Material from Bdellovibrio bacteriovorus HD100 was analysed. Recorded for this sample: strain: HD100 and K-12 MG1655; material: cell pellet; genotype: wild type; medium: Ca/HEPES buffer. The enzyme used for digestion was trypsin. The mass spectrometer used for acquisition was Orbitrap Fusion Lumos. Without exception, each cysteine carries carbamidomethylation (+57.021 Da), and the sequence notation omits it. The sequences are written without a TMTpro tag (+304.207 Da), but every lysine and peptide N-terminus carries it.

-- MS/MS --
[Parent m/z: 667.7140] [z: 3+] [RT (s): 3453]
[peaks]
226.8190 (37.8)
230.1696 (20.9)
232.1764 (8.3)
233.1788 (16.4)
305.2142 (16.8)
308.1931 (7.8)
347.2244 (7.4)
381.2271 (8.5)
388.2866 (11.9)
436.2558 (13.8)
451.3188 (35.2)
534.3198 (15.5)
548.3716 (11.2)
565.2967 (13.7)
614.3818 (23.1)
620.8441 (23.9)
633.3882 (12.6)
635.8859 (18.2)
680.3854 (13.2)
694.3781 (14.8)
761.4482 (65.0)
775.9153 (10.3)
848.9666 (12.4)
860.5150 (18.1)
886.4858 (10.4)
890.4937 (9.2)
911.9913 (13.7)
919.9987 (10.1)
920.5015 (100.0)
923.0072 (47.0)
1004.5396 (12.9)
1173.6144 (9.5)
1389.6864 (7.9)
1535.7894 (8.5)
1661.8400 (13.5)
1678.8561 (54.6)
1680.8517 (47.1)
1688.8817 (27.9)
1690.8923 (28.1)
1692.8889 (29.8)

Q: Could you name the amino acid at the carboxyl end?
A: Lysine, written K.

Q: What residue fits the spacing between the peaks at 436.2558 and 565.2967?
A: The spacing of 129.0409 matches glutamate (E), whose residue mass is 129.0426.

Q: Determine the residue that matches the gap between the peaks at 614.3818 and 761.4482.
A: Measured gap 147.0664 versus residue mass 147.0684: a match to phenylalanine (F).

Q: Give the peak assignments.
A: y1 at 451.3188, y2 at 614.3818, y3 at 761.4482, y3(2+) at 381.2271, y4 at 890.4937, y5 at 1004.5396, b1 at 436.2558, b2 at 565.2967, b5(2+) at 620.8441, b6(2+) at 694.3781, b7(2+) at 775.9153, tag ion at 305.2142

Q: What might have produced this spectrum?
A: MEKNEFYK - secure, 99%

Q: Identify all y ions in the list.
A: y1, y2, y3, y4 and y5.

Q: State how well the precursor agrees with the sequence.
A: From the calculated m/z, 667.7147, an error of -1.0 ppm follows.

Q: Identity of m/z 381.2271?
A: You are looking at y3(2+) at m/z 381.2271, which corresponds to the last 3 residues (FYK), charge 2+.